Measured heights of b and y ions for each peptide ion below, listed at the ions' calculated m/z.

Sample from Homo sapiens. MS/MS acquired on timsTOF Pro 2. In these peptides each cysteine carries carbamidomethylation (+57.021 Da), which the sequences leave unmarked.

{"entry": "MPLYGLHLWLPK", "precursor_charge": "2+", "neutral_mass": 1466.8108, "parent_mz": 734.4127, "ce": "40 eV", "mzs": [342.185, 357.250, 543.329, 656.413, 675.353, 793.472, 812.412, 906.556, 925.496, 963.577, 1111.576, 1126.641, 1224.660, 1239.725, 1336.778], "intensities": [72, 37, 38, 67, 42, 100, 44, 32, 16, 47, 44, 62, 72, 43, 92], "label": ["b3", "y3", "y4", "y5", "b6", "y6", "b7", "y7", "b8", "y8", "b9", "y9", "b10", "y10", "y11"]}

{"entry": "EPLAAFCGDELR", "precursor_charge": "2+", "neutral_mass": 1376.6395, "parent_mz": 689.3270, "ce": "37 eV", "mzs": [340.187, 417.246, 532.273, 589.294, 749.325, 896.393, 967.430, 1038.467, 1151.551], "intensities": [79, 68, 49, 76, 100, 55, 91, 31, 70], "label": ["b3", "y3", "y4", "y5", "y6", "y7", "y8", "y9", "y10"]}

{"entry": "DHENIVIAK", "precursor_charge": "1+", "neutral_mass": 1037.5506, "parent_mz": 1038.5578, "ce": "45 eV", "mzs": [496.179, 609.263, 657.429, 708.331, 821.415, 892.452, 923.531], "intensities": [100, 98, 67, 65, 38, 73, 57], "label": ["b4", "b5", "y6", "b6", "b7", "b8", "y8"]}

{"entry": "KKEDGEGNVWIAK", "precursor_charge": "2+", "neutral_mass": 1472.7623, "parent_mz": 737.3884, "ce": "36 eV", "mzs": [331.234, 501.267, 616.382, 687.331, 787.446, 916.489, 957.464, 973.510, 1143.543, 1327.664, 1345.675], "intensities": [93, 90, 96, 46, 32, 40, 100, 78, 40, 49, 60], "label": ["y3", "b4", "y5", "b6", "y7", "y8", "b9", "y9", "b10", "b12", "y12"]}

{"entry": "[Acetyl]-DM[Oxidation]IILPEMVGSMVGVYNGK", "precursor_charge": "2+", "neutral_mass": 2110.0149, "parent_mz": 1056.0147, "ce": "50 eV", "mzs": [318.177, 481.241, 580.309, 637.330, 736.399, 870.428, 954.471, 1001.468, 1011.493, 1110.561, 1467.697, 1580.781], "intensities": [52, 82, 94, 100, 16, 58, 85, 37, 43, 30, 16, 19], "label": ["y3", "y4", "y5", "y6", "y7", "b7", "y9", "b8", "y10", "y11", "y14", "y15"]}

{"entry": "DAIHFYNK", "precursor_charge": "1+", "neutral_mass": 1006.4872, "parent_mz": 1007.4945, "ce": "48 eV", "mzs": [424.219, 437.214, 571.287, 584.283, 708.346, 747.346, 861.389], "intensities": [78, 53, 100, 44, 77, 39, 44], "label": ["y3", "b4", "y4", "b5", "y5", "b6", "b7"]}

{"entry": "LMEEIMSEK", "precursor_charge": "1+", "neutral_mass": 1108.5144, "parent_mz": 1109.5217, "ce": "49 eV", "mzs": [363.187, 494.228, 503.217, 607.312, 616.301, 736.355, 747.342, 834.374, 865.397, 963.416, 996.438], "intensities": [68, 52, 39, 38, 100, 41, 19, 53, 11, 33, 42], "label": ["y3", "y4", "b4", "y5", "b5", "y6", "b6", "b7", "y7", "b8", "y8"]}

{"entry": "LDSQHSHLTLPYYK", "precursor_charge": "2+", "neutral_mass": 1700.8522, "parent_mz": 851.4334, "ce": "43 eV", "mzs": [310.176, 570.292, 581.268, 668.300, 805.359, 918.443, 1132.575], "intensities": [33, 100, 63, 51, 54, 41, 36], "label": ["y2", "y4", "b5", "b6", "b7", "b8", "b10"]}

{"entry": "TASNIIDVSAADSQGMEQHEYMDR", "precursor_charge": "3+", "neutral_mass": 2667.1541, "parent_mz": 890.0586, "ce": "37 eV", "mzs": [357.150, 374.167, 487.251, 584.250, 600.335, 619.750, 715.362, 755.806, 813.320, 848.838, 850.351, 884.357, 901.463, 927.873, 977.407, 1034.920, 1091.462, 1248.542, 1295.514], "intensities": [39, 62, 48, 21, 55, 46, 48, 74, 29, 81, 93, 62, 22, 100, 77, 86, 60, 29, 35], "label": ["y5++", "b4", "b5", "y4", "b6", "y9++", "b7", "y12++", "y13++", "y14++", "y6", "y15++", "b9", "y16++", "y17++", "y18++", "y19++", "y22++", "y10"]}